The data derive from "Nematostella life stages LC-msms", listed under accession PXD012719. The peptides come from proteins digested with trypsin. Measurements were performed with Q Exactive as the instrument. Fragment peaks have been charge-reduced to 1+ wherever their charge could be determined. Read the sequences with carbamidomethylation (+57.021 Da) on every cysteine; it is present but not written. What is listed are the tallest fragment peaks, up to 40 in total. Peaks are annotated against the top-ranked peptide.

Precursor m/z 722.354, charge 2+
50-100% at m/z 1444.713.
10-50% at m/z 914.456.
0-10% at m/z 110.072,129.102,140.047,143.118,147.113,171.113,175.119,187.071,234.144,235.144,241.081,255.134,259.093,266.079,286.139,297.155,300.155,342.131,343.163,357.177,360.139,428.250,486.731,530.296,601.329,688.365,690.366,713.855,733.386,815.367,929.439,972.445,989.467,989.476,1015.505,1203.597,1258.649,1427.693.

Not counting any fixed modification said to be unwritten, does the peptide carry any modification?
No, none to report.

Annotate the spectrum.
147.113 = y1; 234.144 = y2; 530.296 = y5; 601.329 = y6; 688.365 = y7; 914.456 = y9; 1015.505 = y10; 171.113 = b2; 300.155 = b3; 129.102 = y1-H2O; 143.118 = a2; 297.155 = int PAQ; 342.131 = int EET-H2O; 360.139 = int EET

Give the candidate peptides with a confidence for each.
AVEETPESAPAQSK
P(correct): 0.99

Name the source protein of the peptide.
Vesicle tethering protein Uso1/P115-like head domain-containing protein (NEMVEDRAFT_v1g181511, A7RSQ0), residues 629 to 642.

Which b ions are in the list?
b2 and b3.

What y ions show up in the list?
y1, y2, y5, y6, y7, y9 and y10.

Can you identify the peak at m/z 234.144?
Ion y2 is the peak at m/z 234.144: the last 2 residues (SK), charge 1+.